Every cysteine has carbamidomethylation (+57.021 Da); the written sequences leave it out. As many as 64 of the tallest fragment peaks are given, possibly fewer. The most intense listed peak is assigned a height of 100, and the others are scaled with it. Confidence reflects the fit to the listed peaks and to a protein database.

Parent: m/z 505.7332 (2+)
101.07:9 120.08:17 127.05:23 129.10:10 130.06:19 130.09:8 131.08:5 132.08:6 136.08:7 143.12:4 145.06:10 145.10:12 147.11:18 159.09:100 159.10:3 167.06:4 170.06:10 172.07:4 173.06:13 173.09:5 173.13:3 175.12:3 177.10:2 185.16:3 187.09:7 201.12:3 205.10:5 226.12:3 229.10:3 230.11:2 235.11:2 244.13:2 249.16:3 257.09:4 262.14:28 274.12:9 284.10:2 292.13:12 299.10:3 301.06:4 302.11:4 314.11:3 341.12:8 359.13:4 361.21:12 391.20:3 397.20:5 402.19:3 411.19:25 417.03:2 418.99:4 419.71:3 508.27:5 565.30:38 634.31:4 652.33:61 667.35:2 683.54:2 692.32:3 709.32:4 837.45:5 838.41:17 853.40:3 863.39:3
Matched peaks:
y1	147.11
y2	262.14
y3	361.21
y4	508.27
y5	565.30
y6	652.33
y7	838.41
y7^2	419.71
b2	173.06
b3	359.13
y1-H2O	129.10
y1-NH3	130.09
y2-H2O	244.13
y6-H2O	634.31
y7-NH3^2	411.19
b3-H2O	341.12
a2	145.06
internal GF-CO	177.10
internal GF	205.10
internal WS	274.12
internal SGF	292.13
internal DW	302.11
internal SGFV	391.20
imm(F)	120.08
imm(W)	159.09
Proposed peptide: GDWSGFVDK - very strong, 99%
Chemical formula: C46H63N11O15 | Calculated monoisotopic mass: 1009.4505 Da | Error: +1.3 ppm | Bond coverage: 7 of 8 | Protein's organism: Marchantia polymorpha | Order not shown by the fragments: G1-D2

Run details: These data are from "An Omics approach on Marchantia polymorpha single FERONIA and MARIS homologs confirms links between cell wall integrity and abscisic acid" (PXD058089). Species: Marchantia polymorpha. Experimental condition: run type: fraction series; material: thallus with rhizoids; pooled conditions: Tak-1, Tak-2, Mpfer-1, Mpmri-1; extract: strong cation exchange fractionation; fraction: SCX fraction 5. Proteins were digested with trypsin. Acquired on Q Exactive Plus with HCD.